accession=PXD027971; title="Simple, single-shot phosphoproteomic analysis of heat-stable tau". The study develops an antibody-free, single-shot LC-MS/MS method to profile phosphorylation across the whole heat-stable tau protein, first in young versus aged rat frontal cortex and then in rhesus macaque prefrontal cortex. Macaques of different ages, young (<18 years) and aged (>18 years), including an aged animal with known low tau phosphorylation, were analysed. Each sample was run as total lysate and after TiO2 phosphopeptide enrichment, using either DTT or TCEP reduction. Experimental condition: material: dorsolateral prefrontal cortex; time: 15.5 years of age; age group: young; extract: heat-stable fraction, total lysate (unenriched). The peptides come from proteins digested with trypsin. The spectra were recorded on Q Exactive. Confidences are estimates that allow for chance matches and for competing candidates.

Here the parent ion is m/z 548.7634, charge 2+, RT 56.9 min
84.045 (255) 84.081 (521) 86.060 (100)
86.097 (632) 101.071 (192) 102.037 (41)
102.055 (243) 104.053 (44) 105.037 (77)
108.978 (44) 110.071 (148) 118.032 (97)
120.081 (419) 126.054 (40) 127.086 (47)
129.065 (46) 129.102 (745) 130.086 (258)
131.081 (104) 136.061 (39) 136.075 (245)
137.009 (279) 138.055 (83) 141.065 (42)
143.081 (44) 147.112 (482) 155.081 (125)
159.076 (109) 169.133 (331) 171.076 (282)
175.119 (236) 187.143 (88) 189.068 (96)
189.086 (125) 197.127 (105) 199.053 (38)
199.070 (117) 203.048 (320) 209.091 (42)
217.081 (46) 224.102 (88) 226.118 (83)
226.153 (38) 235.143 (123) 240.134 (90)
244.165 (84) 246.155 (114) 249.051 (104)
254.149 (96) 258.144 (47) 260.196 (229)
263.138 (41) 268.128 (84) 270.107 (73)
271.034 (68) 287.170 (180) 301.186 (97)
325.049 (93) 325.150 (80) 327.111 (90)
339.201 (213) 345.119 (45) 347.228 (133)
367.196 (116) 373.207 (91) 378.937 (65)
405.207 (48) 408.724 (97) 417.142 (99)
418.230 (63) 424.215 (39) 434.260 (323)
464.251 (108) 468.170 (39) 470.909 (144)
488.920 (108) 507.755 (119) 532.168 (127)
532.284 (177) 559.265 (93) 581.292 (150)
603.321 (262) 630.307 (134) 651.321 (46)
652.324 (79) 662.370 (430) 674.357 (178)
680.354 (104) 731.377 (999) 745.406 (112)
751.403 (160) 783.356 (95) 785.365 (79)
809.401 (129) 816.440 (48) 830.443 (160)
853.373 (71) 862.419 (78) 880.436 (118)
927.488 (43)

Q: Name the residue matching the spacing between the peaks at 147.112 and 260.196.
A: The residue matching the gap of 113.084 is leucine or isoleucine (L/I), residue mass 113.084.

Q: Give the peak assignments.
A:
147.112: y1 +K
260.196: y2 +L
347.228: y3 +S
434.260: y4 +S
662.370: y6 +DL
809.401: y7 +M[Oxidation]
405.207: y7²⁺
880.436: y8 +A
217.081: b2 +ES
129.102: y1-H2O
130.086: y1-NH3
745.406: y7-CH4SO
373.207: y7-CH4SO²⁺
816.440: y8-CH4SO
199.070: b2-H2O
270.107: b3-H2O
417.142: b4-H2O
532.168: b5-H2O
102.055: a1
189.086: a2
84.045: imm(E-H2O)
84.081: imm(K-NH3)
86.097: imm(L/I)
104.053: imm(M)

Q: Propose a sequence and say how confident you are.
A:
1. ESAM[Oxidation]DLSSLK (prob. 99%)

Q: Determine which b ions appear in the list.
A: b2.

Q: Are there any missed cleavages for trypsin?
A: No.

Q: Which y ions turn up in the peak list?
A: y1, y2, y3, y4, y6, y7 and y8.